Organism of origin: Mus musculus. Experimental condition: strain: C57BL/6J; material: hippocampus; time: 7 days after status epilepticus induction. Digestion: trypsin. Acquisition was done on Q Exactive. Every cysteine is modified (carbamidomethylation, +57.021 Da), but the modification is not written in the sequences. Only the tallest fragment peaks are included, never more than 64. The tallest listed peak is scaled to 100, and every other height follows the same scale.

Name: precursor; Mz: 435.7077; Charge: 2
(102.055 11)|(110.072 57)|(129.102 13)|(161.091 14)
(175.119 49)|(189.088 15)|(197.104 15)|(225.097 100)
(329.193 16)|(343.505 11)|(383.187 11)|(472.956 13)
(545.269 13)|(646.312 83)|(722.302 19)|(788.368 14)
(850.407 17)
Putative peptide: SHTSEGPR
Confidence: 98%
Modified residues: none; Elemental formula: C34H55N13O14; Monoisotopic mass: 869.3991 Da; Precursor mass error: +2.0 ppm; Intensity explained: 82%; Backbone bonds with an ion: 4 of 7; Protein's organism: Mus musculus; Order taken from the database: S1-H2, S4-E5, G6-P7
Fragment ions:
102.055: E immonium
110.072: H immonium
161.091: int TS-CO
175.119: y1
189.088: int TS
197.104: a2
225.097: b2
329.193: y3
383.187: y7-H2O++
545.269: y5
646.312: y6